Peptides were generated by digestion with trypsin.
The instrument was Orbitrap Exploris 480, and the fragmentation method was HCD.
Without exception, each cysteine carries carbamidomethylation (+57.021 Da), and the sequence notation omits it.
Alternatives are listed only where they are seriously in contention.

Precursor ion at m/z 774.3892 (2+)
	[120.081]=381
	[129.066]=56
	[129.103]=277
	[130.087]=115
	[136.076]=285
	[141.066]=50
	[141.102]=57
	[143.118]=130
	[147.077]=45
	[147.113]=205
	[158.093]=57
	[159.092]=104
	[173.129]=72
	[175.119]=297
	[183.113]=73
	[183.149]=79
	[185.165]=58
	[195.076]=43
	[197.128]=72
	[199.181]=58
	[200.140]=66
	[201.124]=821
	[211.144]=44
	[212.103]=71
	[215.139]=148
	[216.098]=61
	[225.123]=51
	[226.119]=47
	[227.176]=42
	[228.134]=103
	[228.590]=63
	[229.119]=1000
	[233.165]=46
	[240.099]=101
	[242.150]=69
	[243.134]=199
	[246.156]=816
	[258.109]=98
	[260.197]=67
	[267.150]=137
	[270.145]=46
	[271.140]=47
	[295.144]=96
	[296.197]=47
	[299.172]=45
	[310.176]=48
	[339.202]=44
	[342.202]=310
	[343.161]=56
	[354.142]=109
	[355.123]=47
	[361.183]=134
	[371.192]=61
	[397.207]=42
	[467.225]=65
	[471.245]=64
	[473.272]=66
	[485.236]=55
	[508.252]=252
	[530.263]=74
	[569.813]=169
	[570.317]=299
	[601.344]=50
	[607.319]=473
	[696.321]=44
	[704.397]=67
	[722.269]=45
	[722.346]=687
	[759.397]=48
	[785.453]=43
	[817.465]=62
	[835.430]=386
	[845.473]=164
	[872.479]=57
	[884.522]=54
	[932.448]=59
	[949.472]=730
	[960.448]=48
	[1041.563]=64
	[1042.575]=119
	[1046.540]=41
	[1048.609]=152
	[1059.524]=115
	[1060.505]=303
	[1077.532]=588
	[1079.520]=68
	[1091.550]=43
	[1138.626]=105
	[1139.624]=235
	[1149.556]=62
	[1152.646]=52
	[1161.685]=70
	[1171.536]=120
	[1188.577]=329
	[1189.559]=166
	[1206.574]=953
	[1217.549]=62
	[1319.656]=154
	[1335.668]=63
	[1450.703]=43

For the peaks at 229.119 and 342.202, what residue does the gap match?
With a residue mass of 113.084, leucine or isoleucine (L/I) matches the gap of 113.083.

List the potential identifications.
DLIEQNIDVFDAR (very strong, 99%)

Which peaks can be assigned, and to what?
y1	175.12
y2	246.16
y3	361.18
y4	508.25
y5	607.32
y6	722.35
y7	835.43
y8	949.47
y9	1077.53
y10	1206.57
y11	1319.66
b2	229.12
b3	342.20
b4	471.25
y1-NH3	158.09
y8-NH3	932.45
y9-H2O	1059.52
y9-NH3	1060.51
y9-H2O++	530.26
b6-NH3	696.32
a2	201.12
internal LI-CO	199.18
internal NI-CO	200.14
internal IE-CO	215.14
internal IE-H2O	225.12
internal LI	227.18
internal NI	228.13
internal EQ-H2O	240.10
internal IE	243.13
internal EQ	258.11
internal NID	343.16
internal IEQ	371.19
internal IEQN	485.24
imm(F)	120.08